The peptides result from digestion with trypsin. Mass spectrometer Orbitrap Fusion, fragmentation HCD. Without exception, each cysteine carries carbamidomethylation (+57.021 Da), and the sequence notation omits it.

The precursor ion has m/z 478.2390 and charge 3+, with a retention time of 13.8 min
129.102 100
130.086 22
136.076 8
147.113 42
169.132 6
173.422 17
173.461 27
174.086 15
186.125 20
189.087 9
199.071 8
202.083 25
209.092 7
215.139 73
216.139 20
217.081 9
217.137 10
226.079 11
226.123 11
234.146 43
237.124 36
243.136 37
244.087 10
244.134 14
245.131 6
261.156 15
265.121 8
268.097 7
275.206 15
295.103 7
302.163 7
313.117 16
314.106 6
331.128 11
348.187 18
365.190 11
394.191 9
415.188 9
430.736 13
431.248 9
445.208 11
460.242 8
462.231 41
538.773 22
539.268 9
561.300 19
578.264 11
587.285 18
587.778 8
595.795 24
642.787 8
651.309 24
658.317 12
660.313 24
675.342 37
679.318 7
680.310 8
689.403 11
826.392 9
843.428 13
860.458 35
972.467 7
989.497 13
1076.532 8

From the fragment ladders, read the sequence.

The precursor sits at m/z 478.2390 with charge 3+, so the neutral mass is 1431.695 Da.

y ions read from the C-terminal end; the starting point is water plus a proton (19.018):
y1 147.113: +128.095 = K
y2 261.156: +114.043 = N
y3 348.187: +87.031 = S
y4 462.231: +114.044 = N
y5 561.300: +99.069 = V
y6 675.342: +114.042 = N
y8 860.458: +185.116 = perhaps G + K (order unknown)
y9 989.497: +129.039 = E
y10 1076.532: +87.035 = S
Between the last y ion and the whole peptide (MH+): 356.17 = a gap, not read here

Reading, N- to C-terminus: [gap 356.17]SE[gap 185.116]NVNSNK (unresolved stretches are given as masses).

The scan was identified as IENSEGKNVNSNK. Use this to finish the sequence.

356.17 Da is IEN, whose residues add up to 356.170.
185.116 Da is GK, whose residues add up to 185.116.
The peptide's calculated mass is 1431.695 Da.

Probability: 99%
Ions assigned: y1-18 (129.102) | y1-17 (130.086) | y1 (147.113) | NS-28 internal (174.086) | GK internal (186.125) | SE-28 internal (189.087) | SE-18 internal (199.071) | NS internal (202.083) | a2 (215.139) | SE internal (217.081) | b2 (243.136) | y2-17 (244.134) | y2 (261.156) | ENS-18 internal (313.117) | ENS internal (331.128) | y3 (348.187) | y8(2+) (430.736) | y4-17 (445.208) | y4 (462.231) | y10(2+) (538.773) | y5 (561.300) | b11-17(2+) (578.264) | y11-17(2+) (587.285) | y11(2+) (595.795) | y12-18(2+) (651.309) | y6-17 (658.317) | y12(2+) (660.313) | y6 (675.342) | y8-17 (843.428) | y8 (860.458) | y9-17 (972.467) | y9 (989.497) | y10 (1076.532)